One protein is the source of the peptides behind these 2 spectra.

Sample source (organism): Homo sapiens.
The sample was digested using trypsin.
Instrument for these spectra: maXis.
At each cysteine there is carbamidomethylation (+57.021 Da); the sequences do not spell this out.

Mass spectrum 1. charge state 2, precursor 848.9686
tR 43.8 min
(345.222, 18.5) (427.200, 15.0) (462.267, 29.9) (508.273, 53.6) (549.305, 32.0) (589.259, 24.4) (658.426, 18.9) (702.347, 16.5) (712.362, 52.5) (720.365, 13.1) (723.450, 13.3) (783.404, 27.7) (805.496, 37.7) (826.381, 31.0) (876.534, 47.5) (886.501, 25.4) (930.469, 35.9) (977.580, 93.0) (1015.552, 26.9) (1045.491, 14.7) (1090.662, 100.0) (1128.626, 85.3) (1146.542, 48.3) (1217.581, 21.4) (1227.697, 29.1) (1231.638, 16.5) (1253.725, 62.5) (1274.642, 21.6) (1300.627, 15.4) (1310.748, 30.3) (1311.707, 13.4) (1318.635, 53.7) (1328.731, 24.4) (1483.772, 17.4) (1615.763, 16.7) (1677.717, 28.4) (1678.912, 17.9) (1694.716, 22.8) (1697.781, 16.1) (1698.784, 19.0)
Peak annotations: 345.222 y3; 658.426 y6; 805.496 y7; 876.534 y8; 977.580 y9; 1090.662 y10; 1253.725 y11; 720.365 b6; 589.259 b5-H2O; 702.347 b6-H2O
Putative IDs:
1. ENSLYLTAFTVIGIR (secure)

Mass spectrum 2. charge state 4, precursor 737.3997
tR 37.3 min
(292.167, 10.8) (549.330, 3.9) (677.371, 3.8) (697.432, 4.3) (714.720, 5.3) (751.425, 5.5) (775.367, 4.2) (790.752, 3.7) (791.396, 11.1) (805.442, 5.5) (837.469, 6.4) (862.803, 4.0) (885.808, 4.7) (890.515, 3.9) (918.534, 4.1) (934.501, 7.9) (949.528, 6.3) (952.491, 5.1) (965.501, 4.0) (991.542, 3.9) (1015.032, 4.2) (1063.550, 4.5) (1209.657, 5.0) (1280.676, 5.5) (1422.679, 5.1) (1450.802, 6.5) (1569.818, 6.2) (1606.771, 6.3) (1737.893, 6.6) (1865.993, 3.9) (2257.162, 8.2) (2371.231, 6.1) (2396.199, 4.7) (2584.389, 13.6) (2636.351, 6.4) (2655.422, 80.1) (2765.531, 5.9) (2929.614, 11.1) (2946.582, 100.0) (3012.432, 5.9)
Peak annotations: 837.469 y7; 952.491 y8; 1209.657 y10; 1280.676 y11; 1450.802 y13; 1737.893 y16; 1865.993 y17; 1015.032 y18^2+; 714.720 y19^3+; 2257.162 y20; 790.752 y21^3+; 2584.389 y23; 2655.422 y24; 885.808 y24^3+; 292.167 b2; 805.442 b7; 918.534 b8; 934.501 y8-H2O; 2765.531 y25-H2O; 2946.582 precursor
Putative IDs:
1. YKATLLDIYKTGEAVAEKDSEITFIK (secure)

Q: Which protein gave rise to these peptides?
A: Complement C5 (C5, P01031).